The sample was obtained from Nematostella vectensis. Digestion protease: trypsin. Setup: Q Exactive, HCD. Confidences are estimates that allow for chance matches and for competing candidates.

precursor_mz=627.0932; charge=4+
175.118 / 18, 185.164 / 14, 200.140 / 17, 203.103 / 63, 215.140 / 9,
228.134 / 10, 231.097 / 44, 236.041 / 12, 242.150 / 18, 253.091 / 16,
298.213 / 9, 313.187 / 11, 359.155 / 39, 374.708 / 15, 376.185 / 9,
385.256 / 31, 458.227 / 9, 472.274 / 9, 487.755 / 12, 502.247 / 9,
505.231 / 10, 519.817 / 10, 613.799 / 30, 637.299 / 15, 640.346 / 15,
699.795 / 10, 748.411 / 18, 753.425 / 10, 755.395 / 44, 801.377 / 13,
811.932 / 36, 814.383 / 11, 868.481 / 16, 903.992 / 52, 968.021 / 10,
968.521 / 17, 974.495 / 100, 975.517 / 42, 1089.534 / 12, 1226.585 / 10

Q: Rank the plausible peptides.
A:
#1 TEQVIQALLALVHDPEPEHPLR - near certain

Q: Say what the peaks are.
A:
y1: 175.118
y3: 385.256
y6: 748.411
y6^2+: 374.708
y8: 974.495
y8^2+: 487.755
y9: 1089.534
y10: 1226.585
y10^2+: 613.799
y13^2+: 755.395
y14^2+: 811.932
y15^2+: 868.481
y16^2+: 903.992
y17^2+: 968.021
b2: 231.097
b3: 359.155
b4: 458.227
a2: 203.103
internal QV-CO: 200.140
internal QV: 228.134
internal IQ: 242.150
internal HD: 253.091
internal ALL: 298.213
internal IQA: 313.187
y17^2+ isotope: 968.521

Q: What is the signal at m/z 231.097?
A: The ion b2 gives the peak at m/z 231.097; it corresponds to the first 2 residues (TE), charge 1+.

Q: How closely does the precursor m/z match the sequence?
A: The expected m/z is 627.0920, making the error +2.0 ppm.

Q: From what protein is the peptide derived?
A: E2 ubiquitin-conjugating enzyme (NEMVEDRAFT_v1g235862, A7SRR4), residues 101 to 122.

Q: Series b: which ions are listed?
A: b2, b3 and b4.